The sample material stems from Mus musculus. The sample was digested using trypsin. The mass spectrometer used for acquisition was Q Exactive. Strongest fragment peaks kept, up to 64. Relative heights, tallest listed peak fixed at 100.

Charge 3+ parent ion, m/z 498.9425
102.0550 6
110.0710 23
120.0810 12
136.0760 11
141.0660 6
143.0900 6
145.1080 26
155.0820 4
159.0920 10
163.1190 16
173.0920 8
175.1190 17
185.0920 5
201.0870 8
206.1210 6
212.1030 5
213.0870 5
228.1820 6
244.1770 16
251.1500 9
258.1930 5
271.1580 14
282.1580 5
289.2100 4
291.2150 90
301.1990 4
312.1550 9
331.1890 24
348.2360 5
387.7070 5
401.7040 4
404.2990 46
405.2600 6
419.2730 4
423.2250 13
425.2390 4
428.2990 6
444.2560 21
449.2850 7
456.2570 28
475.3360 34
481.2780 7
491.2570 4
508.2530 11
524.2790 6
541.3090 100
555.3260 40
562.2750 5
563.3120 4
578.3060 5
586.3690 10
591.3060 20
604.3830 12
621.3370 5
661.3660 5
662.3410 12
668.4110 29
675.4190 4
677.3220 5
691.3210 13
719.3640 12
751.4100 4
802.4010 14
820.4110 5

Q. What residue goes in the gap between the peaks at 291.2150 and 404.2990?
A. The observed gap, 113.0840, agrees with the residue mass of leucine or isoleucine (L/I), 113.0841.

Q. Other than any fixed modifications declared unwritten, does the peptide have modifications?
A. Yes, record an iTRAQ 4-plex tag on the N-terminus and an iTRAQ 4-plex tag on K11.

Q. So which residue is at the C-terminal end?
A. K, lysine.

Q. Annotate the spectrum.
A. 291.2150 [y1]; 404.2990 [y2]; 475.3360 [y3]; 604.3830 [y4]; 675.4190 [y5]; 331.1890 [b1]; 591.3060 [b3]; 662.3410 [b4]; 719.3640 [b5]; 820.4110 [b6]; 586.3690 [y4-H2O]; 444.2560 [y8-NH3^2+]; 802.4010 [b6-H2O]; 563.3120 [a3]; 102.0550 [immonium E]; 136.0760 [immonium Y]; 159.0920 [immonium W]; 145.1080 [whole tag]

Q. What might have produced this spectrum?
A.
  [iTRAQ4plex]-WPYAGTAEAIK[iTRAQ4plex] | high